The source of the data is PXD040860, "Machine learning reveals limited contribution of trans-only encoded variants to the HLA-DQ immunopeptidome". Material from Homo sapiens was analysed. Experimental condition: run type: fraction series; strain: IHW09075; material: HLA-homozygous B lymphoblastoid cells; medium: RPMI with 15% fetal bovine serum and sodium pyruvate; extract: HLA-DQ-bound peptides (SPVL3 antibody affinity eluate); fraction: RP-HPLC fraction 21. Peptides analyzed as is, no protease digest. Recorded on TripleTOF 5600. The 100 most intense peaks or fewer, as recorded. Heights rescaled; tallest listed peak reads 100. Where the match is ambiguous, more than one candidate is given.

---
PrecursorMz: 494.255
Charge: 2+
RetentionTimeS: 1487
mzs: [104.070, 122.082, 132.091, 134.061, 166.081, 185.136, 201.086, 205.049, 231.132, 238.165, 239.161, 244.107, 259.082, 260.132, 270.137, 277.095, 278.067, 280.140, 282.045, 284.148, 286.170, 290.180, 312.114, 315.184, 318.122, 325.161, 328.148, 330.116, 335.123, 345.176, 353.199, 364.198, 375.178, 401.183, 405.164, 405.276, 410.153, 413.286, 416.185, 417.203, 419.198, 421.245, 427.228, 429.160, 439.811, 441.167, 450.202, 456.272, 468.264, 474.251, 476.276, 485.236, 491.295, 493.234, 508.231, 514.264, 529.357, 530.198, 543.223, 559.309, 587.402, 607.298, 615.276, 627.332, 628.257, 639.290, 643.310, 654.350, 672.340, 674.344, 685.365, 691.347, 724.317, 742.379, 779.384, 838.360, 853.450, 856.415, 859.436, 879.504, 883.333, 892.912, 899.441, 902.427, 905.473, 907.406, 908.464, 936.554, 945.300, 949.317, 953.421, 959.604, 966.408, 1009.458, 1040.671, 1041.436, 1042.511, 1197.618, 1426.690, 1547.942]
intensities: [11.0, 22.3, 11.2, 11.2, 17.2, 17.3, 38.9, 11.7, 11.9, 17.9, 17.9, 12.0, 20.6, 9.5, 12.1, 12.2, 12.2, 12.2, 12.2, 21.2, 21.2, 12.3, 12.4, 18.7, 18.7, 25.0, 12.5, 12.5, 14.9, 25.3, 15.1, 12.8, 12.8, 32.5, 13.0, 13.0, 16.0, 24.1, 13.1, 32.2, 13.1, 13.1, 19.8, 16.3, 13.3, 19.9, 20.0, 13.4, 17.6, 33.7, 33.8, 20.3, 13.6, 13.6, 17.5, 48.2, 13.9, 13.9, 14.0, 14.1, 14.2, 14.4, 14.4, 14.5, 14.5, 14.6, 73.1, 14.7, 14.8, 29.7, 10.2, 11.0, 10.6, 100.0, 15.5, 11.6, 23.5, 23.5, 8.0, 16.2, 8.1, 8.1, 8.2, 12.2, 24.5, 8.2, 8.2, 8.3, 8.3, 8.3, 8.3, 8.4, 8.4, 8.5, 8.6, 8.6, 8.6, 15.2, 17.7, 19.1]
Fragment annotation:
mz,ion
474.251,y4+
674.344,y6+
201.086,b2+
514.264,b5+
643.310,b6+
742.379,b7+
856.415,b8+
899.441,y8-NH3+
286.170,a3+
485.236,precursor-H2O++
Match: AELAEEVNL
How sure: 70%
Close rivals: ALEAELNDL, probability 25%
Different peptides fit this precursor.